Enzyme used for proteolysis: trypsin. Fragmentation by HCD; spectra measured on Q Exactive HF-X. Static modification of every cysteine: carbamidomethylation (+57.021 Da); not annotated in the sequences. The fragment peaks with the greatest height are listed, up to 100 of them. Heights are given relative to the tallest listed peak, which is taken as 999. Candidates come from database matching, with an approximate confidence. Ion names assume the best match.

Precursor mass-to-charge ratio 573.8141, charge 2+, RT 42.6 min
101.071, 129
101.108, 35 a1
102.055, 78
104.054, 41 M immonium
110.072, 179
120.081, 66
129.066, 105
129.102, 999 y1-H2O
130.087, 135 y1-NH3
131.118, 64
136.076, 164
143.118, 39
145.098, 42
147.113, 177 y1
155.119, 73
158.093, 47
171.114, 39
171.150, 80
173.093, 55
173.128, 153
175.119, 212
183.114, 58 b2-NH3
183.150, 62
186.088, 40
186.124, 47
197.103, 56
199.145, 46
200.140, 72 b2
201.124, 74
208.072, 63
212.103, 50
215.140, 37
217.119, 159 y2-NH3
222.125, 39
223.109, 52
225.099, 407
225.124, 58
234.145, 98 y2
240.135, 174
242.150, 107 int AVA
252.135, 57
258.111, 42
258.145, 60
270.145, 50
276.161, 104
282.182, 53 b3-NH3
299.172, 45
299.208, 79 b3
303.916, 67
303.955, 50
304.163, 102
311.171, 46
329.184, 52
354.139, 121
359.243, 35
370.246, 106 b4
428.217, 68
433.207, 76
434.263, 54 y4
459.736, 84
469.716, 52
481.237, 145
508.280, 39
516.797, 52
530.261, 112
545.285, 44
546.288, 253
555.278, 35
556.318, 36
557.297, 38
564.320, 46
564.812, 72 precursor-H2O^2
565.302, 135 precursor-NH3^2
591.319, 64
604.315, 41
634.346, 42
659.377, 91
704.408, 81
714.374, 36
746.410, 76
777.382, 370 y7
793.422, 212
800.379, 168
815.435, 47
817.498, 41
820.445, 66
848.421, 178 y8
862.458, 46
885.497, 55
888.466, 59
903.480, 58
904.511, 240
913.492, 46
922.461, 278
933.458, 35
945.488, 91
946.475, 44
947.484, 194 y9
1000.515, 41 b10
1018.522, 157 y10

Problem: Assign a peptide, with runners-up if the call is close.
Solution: KAVAPMDSLSK
Confidence: 98%
Close rivals: -

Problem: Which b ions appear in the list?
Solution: b2, b3, b4 and b10.

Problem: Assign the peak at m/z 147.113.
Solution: The ion y1 gives the peak at m/z 147.113; it corresponds to the last residue (K), charge 1+.

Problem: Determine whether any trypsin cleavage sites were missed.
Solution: Yes; the enzyme missed 1, after K1.

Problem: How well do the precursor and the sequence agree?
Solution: Compared with the calculated m/z (573.8130), the error amounts to +1.9 ppm.